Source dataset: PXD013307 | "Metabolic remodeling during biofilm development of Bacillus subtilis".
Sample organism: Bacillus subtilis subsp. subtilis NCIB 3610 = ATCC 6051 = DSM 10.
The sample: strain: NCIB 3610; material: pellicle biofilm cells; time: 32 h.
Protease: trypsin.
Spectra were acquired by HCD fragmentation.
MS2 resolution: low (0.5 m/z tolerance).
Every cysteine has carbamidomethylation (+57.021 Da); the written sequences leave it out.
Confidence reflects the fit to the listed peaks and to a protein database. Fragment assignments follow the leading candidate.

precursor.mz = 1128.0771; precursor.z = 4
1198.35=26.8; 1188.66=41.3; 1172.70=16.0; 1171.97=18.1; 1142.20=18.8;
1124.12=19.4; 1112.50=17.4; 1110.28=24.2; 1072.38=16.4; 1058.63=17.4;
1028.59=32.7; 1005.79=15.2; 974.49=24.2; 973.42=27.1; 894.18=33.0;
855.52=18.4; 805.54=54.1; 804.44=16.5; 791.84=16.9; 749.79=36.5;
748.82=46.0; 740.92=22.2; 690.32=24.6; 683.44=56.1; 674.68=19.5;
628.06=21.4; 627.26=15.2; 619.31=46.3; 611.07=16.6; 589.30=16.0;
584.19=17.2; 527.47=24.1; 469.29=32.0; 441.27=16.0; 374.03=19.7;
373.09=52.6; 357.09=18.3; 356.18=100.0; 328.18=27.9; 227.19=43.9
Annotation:
683.44	b12^2
805.54	b14^2
373.09	y3
619.31	b11^2
748.82	b13^2
973.42	y9
1198.35	y21^2
690.32	y6
1110.28	y10
527.47	b9^2
628.06	b5
1171.97	b20^2
584.19	b10^2
804.44	y14^2
589.30	y5
Peptide: KETIREPQALAQMIENFDINIM(+15.99)QATPTLWHALVTSEPEK
Conf.: 90%
Could also be: none in contention
Monoisotopic mass: 4508.2720 Da
Precursor error: +1.6 ppm
Explained intensity: 42%
Protein match: Dimodular nonribosomal peptide synthase (dhbF, P45745)
Residues: 678-716
Protein's organism: Bacillus subtilis
Neutral mass: 4508.279 Da